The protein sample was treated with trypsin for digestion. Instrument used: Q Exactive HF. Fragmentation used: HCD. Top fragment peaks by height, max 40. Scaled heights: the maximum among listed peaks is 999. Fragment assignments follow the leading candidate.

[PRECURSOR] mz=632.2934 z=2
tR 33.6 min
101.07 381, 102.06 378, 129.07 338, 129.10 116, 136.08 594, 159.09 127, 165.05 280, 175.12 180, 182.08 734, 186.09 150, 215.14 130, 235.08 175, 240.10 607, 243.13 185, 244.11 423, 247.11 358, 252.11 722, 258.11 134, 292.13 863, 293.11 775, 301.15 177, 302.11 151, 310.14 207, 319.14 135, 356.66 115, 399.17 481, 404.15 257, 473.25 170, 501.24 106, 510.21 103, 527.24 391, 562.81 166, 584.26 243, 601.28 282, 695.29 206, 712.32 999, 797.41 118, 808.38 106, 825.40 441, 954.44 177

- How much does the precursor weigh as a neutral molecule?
  1262.572 Da, where the mass equals 2 times (m/z − 1.00728).

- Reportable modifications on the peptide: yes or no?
  Modifications to report: none.

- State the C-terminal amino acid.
  Tyrosine (Y).

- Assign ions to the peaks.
  y1 +Y (182.08), y2 +Q (310.14), b2 +NH (252.11), b3 +F (399.17), b4 +Q (527.24), b5 +G (584.26), b6 +Q (712.32), b6++ (356.66), b7 +I (825.40), b8 +E (954.44), y2-H2O (292.13), y2-NH3 (293.11), b2-NH3 (235.08), b4-NH3 (510.21), b6-NH3 (695.29), b7-NH3 (808.38), a7 (797.41), internal-QG (186.09), internal-IE-CO (215.14), internal-EQ-H2O (240.10), internal-IE (243.13), internal-EQ (258.11), imm. Q (101.07), imm. E (102.06), imm. Y (136.08)

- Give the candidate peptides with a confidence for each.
  NHFQGQIEQY
Match confidence: 0.99
Close rivals: none in contention

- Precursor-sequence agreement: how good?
  Calculated m/z: 632.2913; error: +3.4 ppm.

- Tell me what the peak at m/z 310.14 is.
  The annotation at m/z 310.14 is y2, which stands for the last 2 residues (QY), charge 1+.

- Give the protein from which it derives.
  Uncharacterized protein (CHLRE_12g531800v5, A8IVW2), residues 47 to 56.